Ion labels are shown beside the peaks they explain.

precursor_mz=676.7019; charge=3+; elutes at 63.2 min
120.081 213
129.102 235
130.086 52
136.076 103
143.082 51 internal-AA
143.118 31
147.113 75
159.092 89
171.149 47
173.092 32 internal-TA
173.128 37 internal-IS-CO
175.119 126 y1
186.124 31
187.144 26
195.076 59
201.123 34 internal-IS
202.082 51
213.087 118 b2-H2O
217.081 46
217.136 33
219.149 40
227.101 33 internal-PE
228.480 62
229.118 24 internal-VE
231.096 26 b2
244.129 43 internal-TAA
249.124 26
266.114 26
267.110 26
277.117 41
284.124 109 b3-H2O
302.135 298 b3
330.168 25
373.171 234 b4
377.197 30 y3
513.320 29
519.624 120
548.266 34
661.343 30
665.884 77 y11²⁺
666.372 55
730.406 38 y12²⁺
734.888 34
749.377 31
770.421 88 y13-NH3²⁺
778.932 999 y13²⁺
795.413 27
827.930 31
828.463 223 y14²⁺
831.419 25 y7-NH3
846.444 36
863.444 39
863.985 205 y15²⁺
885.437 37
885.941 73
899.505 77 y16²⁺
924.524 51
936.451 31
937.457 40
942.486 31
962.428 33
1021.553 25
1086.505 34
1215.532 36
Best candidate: (ac)-STAAVPELKQISRVEAMR [90%]
Modified residues: acetylation on the N-terminus | Monoisotopic mass: 2027.0834 Da | Error: +0.3 ppm | Matched intensity: 57% | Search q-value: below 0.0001 | Organism: Homo sapiens | Residues the ladder does not order: S1-T2, L8-E15, A16-M17

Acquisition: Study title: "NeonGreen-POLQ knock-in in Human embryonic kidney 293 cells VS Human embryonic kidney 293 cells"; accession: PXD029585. Source organism: Homo sapiens. Sample details: strain: HEK-293T; material: nuclear extract; extract: mNeonGreen-Trap immunoprecipitation. enzyme=trypsin. Instrument and fragmentation method: Orbitrap Exploris 480, HCD.